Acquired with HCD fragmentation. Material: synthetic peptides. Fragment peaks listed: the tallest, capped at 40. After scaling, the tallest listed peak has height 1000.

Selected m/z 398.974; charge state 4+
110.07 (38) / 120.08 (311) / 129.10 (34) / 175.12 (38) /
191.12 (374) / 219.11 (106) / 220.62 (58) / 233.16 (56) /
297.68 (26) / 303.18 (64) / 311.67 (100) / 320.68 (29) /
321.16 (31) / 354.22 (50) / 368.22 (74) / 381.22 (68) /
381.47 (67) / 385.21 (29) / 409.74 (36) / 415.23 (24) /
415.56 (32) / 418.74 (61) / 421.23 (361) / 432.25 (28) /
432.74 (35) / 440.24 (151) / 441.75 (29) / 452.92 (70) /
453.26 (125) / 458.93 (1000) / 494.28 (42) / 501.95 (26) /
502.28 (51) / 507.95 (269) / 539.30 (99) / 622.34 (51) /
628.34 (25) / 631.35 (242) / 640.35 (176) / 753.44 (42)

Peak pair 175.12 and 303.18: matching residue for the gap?
With a residue mass of 128.06, glutamine (Q) matches the gap of 128.06.

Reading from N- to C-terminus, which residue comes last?
Arginine, i.e. R.

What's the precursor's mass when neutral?
1591.867 Da, obtained as 4 × (m/z − 1.00728).

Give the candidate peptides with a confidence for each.
AFISRHQLTVHQR
Certainty: 99%

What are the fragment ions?
Imm-H = 110.07, Imm-F = 120.08, y1 = 175.12, a2 = 191.12, b2 = 219.11, y3++ = 220.62, y2 = 303.18, y5-H2O++ = 311.67, y5++ = 320.68, y6-H2O++ = 368.22, y12++++ = 381.22, y12++++ M+1 = 381.47, y10+++ = 421.23, y7-H2O++ = 432.25, y7-NH3++ = 432.74, y3 = 440.24, y11+++ = 458.93, int. ISRH = 494.28, y12+++ = 507.95, y4 = 539.30, y5-H2O = 622.34, y10++ = 631.35, y5 = 640.35, y6 = 753.44